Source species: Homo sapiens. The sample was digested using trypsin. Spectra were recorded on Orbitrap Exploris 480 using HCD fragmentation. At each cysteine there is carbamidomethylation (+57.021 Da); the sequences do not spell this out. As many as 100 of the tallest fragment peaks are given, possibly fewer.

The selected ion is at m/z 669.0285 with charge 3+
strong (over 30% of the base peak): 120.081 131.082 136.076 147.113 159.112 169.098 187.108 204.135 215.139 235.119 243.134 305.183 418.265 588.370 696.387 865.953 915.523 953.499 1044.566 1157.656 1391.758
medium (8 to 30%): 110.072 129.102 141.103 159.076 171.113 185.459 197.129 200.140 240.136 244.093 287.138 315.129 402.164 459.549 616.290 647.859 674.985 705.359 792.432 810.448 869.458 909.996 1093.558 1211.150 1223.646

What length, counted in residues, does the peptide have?
Peptide length = 20 residues.

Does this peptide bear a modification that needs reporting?
No modifications to list.

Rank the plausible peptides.
VSAQDLPHIENGGVAVLTGK
Estimated confidence: firm

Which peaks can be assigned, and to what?
immonium H at 110.072; y(1)-18 at 129.102; int SA-28 at 131.082; y(1) at 147.113; int SA at 159.076; a(2) at 159.112; b(2)-18 at 169.098; int VA at 171.113; b(2) at 187.108; int LT-18 at 197.129; y(2) at 204.135; int LT at 215.139; int PH at 235.119; b(3)-18 at 240.136; int IE at 243.134; int QD at 244.093; int SAQ at 287.138; y(3) at 305.183; int AQD at 315.129; int SAQD at 402.164; y(4) at 418.265; y(6) at 588.370; y(13)^2+ at 647.859; y(14)^2+ at 696.387; y(16)^2+ at 810.448; y(17)-17^2+ at 865.953; y(18)^2+ at 909.996; y(10) at 915.523; y(19)^2+ at 953.499; y(11) at 1044.566; y(12) at 1157.656; y(14) at 1391.758

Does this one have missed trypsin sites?
Zero missed sites.

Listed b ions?
b2.

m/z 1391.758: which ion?
The annotation at m/z 1391.758 is y(14), which stands for the last 14 residues (PHIENGGVAVLTGK), charge 1+.